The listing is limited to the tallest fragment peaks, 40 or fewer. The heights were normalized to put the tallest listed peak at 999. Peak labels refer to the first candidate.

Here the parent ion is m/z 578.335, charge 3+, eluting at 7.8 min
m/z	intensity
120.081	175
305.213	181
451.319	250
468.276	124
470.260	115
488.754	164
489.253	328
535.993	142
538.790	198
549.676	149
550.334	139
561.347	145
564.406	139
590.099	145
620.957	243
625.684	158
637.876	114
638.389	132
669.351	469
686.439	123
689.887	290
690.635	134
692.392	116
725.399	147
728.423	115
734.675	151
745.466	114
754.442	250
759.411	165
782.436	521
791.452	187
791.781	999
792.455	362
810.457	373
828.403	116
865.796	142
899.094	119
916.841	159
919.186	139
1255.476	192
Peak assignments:
| m/z | ion |
|---|---|
| 451.319 | y1 +K[TMTpro] |
| 725.399 | y3 +NC[Carbamidomethyl] |
| 468.276 | b1 +[TMTpro]-Y |
| 669.351 | b3 +SN |
| 782.436 | b4 +I |
| 754.442 | a4 |
| 305.213 | cleaved tag |
Rank 1: [TMTpro]-YSNILLNC[Carbamidomethyl]K[TMTpro]
Probability: 98%
Bond coverage: 5 of 8
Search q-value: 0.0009
Protein match: Sacsin (SACS, Q9NZJ4)
Taxon: Homo sapiens
Observed mass: 1731.983 Da

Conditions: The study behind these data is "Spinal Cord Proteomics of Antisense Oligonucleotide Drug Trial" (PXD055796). Sample origin: Homo sapiens. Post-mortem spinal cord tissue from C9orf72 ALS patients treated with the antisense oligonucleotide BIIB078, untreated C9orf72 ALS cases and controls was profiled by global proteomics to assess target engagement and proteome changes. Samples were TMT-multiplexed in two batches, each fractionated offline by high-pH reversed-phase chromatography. The sample: run type: fraction series; material: spinal cord tissue; extract: high-pH reversed-phase peptide fraction; fraction: 25. Proteins were digested with trypsin. Fragmentation was carried out by HCD, with Orbitrap Astral as the instrument.